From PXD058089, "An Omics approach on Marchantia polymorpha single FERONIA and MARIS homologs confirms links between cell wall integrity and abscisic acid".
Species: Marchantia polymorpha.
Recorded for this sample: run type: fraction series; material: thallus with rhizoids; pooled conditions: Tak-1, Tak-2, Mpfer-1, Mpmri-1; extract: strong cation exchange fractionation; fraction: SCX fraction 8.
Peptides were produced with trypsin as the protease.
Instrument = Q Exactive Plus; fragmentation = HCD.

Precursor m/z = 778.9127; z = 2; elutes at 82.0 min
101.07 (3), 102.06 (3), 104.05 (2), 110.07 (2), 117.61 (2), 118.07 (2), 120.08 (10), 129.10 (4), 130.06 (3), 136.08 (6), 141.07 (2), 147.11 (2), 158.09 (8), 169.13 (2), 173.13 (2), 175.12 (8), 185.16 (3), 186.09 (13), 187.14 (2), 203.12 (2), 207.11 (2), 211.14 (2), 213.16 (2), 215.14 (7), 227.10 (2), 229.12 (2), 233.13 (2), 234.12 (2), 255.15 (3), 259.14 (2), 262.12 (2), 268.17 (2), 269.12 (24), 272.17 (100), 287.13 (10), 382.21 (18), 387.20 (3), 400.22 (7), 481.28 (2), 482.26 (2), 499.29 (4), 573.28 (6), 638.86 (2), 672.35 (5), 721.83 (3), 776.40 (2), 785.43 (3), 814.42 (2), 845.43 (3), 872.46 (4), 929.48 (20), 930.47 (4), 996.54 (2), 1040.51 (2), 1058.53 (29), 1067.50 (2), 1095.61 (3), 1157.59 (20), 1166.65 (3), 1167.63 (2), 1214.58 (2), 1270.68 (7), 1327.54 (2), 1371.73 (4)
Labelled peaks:
m/z 102.06: Imm-E
m/z 158.09: a2
m/z 175.12: y1
m/z 185.16: internal LV-CO
m/z 186.09: b2
m/z 187.14: internal TL-CO
m/z 213.16: internal LV
m/z 215.14: internal TL
m/z 229.12: internal VE
m/z 255.15: y2-NH3
m/z 259.14: a3
m/z 269.12: b3-H2O
m/z 272.17: y2
m/z 287.13: b3
m/z 382.21: b4-H2O
m/z 387.20: y3
m/z 400.22: b4
m/z 481.28: b5-H2O
m/z 482.26: b5-NH3
m/z 499.29: b5
m/z 573.28: y4
m/z 672.35: y5
m/z 785.43: y6
m/z 872.46: y7
m/z 929.48: y8
m/z 1040.51: y9-H2O
m/z 1058.53: y9
m/z 1157.59: y10
m/z 1270.68: y11
m/z 1371.73: y12
Ranking:
#1 NATLVEGSLVWDPR - fairly high, 90%
Formula: C69H109N19O22
Precursor mass error: +7.3 ppm
Matched intensity: 78%
Bonds covered: 12 of 13
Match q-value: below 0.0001
Source protein: Uncharacterized protein (AXG93_3340s1180, A0A176VTT0)
Location: 228-241
Protein's organism: Marchantia polymorpha
Neutral mass: 1555.811 Da
Order taken from the database: N1-A2